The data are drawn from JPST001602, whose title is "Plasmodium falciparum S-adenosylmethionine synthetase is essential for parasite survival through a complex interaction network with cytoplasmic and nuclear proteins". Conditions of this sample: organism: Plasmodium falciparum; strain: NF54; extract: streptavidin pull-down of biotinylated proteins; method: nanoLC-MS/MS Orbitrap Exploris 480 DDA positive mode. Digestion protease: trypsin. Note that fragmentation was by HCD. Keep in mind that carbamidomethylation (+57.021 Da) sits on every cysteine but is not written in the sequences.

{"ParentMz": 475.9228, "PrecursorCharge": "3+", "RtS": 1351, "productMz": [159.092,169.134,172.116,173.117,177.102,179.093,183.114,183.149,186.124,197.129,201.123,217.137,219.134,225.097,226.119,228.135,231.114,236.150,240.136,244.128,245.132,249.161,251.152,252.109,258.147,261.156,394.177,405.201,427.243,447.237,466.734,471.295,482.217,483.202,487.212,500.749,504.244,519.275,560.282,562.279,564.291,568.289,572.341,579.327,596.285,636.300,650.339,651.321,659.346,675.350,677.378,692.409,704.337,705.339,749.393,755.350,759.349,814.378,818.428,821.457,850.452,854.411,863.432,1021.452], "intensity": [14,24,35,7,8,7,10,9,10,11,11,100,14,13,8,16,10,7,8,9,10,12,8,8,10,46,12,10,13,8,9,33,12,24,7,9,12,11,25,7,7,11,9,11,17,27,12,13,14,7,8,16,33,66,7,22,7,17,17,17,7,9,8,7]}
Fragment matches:
636.300	y5
749.393	y6 +I
863.432	y7 +N
500.749	y8^2 +H
228.135	b2 +IN
677.378	b6
244.128	y2-18
Match: INVVHNIPYNDK - 90%
Theoretical neutral mass: 1424.7412 Da
Precursor error: +3.8 ppm
Explained intensity: 9%
Bond coverage: 5 of 11
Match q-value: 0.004